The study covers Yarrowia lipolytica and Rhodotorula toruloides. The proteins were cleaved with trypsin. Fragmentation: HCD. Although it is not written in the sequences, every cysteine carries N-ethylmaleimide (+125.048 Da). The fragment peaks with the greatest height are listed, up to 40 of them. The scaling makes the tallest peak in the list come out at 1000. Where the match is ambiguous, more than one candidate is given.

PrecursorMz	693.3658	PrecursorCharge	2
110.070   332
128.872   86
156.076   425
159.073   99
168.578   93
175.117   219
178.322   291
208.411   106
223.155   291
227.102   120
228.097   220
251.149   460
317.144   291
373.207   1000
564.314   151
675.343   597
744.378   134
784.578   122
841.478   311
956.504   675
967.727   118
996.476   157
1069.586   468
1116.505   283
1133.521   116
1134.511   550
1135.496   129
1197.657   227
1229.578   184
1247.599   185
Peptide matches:
#1 STGALDLQQVPEK: 0.90
Modified residues: none
Precursor error: -2.0 ppm
Share of listed intensity explained: 38%
Bond coverage: 5 of 12
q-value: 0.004
Marked peaks:
110.070   332 (?)
128.872   86 (?)
156.076   425 (?)
159.073   99 (?)
168.578   93 (?)
175.117   219 (?)
178.322   291 (?)
208.411   106 (?)
223.155   291 (?)
227.102   120 (?)
228.097   220 (b3-18)
251.149   460 (?)
317.144   291 (b4)
373.207   1000 (y3)
564.314   151 (?)
675.343   597 (?)
744.378   134 (?)
784.578   122 (?)
841.478   311 (y7)
956.504   675 (y8)
967.727   118 (?)
996.476   157 (?)
1069.586   468 (y9)
1116.505   283 (?)
1133.521   116 (?)
1134.511   550 (?)
1135.496   129 (?)
1197.657   227 (y11)
1229.578   184 (?)
1247.599   185 (?)